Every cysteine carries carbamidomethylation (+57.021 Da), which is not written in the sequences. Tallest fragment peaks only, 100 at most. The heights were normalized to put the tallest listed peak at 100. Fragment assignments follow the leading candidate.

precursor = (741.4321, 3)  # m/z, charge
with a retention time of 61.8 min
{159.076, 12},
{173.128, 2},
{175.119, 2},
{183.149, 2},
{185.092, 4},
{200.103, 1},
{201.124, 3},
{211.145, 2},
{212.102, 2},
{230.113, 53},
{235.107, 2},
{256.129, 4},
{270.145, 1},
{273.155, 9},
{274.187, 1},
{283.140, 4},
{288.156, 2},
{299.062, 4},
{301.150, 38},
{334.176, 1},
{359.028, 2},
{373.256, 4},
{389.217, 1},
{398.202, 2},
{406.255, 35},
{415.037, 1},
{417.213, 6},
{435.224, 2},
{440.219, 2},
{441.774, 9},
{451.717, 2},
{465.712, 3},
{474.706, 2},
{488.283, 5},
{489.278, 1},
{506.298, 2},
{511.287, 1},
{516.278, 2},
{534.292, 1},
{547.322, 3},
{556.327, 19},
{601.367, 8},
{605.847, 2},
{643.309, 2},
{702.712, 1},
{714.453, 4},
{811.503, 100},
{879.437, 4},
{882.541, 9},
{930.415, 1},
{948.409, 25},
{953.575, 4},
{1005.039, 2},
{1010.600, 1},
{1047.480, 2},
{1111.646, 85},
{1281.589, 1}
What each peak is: y_1 175.119, y_2 274.187, y_3 373.256, y_4 488.283, y_5 601.367, y_6 714.453, y_7 811.503, y_7^2 406.255, y_8 882.541, y_8^2 441.774, y_9 953.575, y_10 1010.600, b_2 230.113, b_2-H2O 212.102, p^2 1111.646, int. TG 159.076, int. PI-CO 183.149, int. GAA 200.103, int. PI 211.145, int. TGAA 301.150
Sequence: QTRVNAAKNKTGAAPIIDVVR
Confidence: very high, 99%
Formula: C95H168N32O29
Matched intensity: 75%
Bonds covered: 11 of 20
Order not shown by the fragments: Q1-T2, R3-T11

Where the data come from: Sample: Homo sapiens. Sample details: strain: U2OS; treatment: hydroxyurea; time: 2 h; extract: His10-SUMO-2 conjugate purification (denaturing). The peptide ions were fragmented by HCD.